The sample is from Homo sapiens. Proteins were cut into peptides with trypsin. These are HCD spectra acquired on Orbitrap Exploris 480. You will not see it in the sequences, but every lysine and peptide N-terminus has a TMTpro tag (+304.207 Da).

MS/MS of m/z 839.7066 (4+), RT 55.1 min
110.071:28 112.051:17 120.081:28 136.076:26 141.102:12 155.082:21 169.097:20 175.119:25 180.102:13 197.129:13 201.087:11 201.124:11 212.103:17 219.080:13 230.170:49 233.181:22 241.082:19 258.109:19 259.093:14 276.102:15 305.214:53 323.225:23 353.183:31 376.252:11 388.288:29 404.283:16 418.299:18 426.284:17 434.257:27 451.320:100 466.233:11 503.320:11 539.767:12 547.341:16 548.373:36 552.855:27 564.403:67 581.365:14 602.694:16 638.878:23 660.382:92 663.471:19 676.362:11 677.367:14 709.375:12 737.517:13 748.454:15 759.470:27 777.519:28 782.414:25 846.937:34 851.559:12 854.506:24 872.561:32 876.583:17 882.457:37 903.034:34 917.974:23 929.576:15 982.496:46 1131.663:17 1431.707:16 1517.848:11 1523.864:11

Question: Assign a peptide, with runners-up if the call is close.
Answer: KNPGVGN[+0.9840]GDDEAAELM[+15.9949]QQVNVLK (prob. 0.98)

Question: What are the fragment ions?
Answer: 451.320 -> y_1, 564.403 -> y_2, 305.214 -> tag ion, 982.496 -> b_14^2, 882.457 -> b_12^2, 846.937 -> b_11^2, 777.519 -> y_4, 552.855 -> b_5^2, 782.414 -> b_10^2, 638.878 -> b_7^2, 917.974 -> b_13^2, 663.471 -> y_3, 426.284 -> b_2^2, 876.583 -> y_5, 581.365 -> b_6^2, 737.517 -> b_1, 851.559 -> b_2, 503.320 -> b_4^2